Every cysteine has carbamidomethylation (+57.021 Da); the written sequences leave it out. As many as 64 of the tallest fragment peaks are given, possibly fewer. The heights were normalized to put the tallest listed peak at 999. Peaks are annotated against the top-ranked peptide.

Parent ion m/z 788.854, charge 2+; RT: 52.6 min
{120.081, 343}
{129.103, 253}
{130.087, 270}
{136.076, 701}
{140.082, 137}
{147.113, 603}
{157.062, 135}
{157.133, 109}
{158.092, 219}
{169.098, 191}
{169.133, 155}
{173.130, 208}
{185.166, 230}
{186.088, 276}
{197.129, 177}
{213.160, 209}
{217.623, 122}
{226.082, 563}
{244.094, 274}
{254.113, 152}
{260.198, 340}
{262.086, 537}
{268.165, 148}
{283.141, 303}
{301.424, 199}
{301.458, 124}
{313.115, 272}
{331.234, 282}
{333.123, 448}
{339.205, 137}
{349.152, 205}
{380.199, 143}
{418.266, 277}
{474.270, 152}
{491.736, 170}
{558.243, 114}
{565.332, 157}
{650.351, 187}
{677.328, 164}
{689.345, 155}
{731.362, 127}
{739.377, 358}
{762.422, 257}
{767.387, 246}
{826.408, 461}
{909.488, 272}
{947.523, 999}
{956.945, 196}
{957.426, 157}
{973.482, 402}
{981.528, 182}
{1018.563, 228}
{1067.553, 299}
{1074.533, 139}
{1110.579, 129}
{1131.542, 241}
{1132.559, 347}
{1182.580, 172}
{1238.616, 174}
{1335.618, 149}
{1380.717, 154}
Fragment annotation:
immonium F 120.081
y1-H2O 129.103
y1-NH3 130.087
y1 147.113
b2-H2O 226.082
b2 244.094
y2 260.198
b3-H2O 313.115
y3 331.234
y4 418.266
y5 565.332
y7 826.408
y8-CH4SO 909.488
y8 973.482
y10-CH4SO 1067.553
y9 1074.533
y10 1131.542
y11-CH4SO 1182.580
First choice: ENSDGTFNM[Oxidation]FSALK, probability 0.99
PTMs: oxidation on M9
Chemical formula: C67H101N17O25S
Theoretical neutral mass: 1575.6875 Da
Explained intensity: 36%
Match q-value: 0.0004
Protein: Si:busm1-266f07.2 protein (mhc2daa, Q4KM20)
Species: Danio rerio
Precursor neutral mass: 1575.693 Da
Order not fixed by the main ion series: E1-N2, S3-D4, N8-M9

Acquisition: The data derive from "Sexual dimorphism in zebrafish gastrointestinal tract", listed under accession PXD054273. Organism(s): Danio rerio. The sample: material: gastrointestinal tract. Enzyme used for proteolysis: trypsin. MS instrument: Q Exactive HF | fragmentation: HCD.